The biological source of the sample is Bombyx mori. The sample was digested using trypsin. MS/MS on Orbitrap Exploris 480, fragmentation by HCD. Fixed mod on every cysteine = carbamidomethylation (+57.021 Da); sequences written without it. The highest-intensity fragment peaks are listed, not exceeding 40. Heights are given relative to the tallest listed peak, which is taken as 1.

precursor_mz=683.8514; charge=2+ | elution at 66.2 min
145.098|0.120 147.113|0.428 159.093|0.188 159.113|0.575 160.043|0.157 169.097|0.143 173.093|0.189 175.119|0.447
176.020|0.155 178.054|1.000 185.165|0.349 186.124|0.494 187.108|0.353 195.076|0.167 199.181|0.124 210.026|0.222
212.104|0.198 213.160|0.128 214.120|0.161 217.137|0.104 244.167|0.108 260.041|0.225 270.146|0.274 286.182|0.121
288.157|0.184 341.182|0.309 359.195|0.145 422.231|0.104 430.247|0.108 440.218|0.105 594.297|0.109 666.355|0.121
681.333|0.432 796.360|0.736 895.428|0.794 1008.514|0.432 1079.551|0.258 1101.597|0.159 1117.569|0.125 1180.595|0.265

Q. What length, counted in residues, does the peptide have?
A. Length: 12 residues.

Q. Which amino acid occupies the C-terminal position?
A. Arginine, written R.

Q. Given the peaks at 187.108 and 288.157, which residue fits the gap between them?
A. Here the gap is 101.049, a match for threonine (T) with its residue mass of 101.048.

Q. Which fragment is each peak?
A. {"y1 +R": 175.119, "y4 +YQQ": 594.297, "y5 +S": 681.333, "y6 +D": 796.360, "y7 +V": 895.428, "y8 +L": 1008.514, "y9 +A": 1079.551, "y10 +T": 1180.595, "b2 +SV": 187.108, "b3 +T": 288.157, "b4 +A": 359.195, "b2-H2O": 169.097, "b3-H2O": 270.146, "b4-H2O": 341.182, "a2": 159.113, "int. TA-CO": 145.098, "int. TA": 173.093, "int. LV-CO": 185.165, "int. LV": 213.160}

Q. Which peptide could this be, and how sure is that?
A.
  SVTALVDSYQQR (confidence 99%)